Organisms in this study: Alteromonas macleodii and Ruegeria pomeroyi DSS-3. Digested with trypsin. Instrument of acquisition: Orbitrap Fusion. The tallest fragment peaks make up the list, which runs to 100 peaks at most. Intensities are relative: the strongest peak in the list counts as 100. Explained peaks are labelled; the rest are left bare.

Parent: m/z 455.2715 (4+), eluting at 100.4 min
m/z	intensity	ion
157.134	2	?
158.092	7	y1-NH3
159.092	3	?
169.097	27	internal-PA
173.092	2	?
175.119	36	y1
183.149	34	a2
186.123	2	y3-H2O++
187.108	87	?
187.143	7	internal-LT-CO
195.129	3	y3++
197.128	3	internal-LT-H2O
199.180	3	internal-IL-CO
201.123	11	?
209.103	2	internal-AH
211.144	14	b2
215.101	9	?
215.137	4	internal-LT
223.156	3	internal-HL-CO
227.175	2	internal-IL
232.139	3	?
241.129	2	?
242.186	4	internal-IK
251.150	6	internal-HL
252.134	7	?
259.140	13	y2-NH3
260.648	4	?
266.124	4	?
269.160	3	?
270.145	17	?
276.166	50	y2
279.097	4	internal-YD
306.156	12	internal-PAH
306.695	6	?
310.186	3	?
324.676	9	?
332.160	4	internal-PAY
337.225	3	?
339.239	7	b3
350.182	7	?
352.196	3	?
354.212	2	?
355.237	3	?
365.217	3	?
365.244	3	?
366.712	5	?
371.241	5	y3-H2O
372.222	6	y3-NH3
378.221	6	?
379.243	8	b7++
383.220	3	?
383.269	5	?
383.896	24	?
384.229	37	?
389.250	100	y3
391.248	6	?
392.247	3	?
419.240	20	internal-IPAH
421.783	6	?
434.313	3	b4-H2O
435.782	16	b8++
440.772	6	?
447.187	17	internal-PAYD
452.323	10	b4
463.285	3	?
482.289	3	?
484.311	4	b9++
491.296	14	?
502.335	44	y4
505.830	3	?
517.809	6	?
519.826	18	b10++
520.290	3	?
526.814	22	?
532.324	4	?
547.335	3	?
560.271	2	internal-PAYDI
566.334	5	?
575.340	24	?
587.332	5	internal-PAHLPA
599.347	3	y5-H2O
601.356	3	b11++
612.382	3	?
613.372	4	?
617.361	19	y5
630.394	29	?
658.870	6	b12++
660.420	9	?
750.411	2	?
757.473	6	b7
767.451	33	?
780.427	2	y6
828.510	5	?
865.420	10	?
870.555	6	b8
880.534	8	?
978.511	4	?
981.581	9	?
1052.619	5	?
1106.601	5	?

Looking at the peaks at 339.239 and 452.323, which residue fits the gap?
Difference 113.084, in line with leucine or isoleucine (L/I) (residue mass 113.084).

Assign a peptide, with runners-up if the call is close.
- PIKIPAHLPAYDILTR (confidence 99%)

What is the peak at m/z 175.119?
The peak at m/z 175.119 is assigned to y1, which represents the last residue (R), charge 1+.

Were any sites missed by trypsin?
The count is 1, after K3.

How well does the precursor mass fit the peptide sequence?
The m/z should be 455.2714 in theory, so the error is +0.3 ppm.